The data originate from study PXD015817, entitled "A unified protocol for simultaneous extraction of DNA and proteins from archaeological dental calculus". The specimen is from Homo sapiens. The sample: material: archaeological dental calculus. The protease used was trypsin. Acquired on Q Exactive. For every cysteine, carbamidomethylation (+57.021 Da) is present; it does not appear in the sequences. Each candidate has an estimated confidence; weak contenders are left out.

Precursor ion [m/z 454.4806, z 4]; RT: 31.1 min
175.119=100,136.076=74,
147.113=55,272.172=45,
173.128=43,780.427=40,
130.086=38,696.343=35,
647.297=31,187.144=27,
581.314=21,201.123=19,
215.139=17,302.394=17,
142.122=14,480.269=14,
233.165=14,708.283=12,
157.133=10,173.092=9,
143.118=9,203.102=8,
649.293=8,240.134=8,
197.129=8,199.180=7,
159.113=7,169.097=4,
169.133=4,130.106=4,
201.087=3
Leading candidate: LTQ[+0.9840]SKFVGGAEN[+0.9840]TAHPR
Match confidence: leaning, 75%
Annotation: y1 (175.119), a2 (187.144), b2-H2O (197.129), b2 (215.139), y2 (272.172), y4 (480.269), y5 (581.314), y6 (696.343)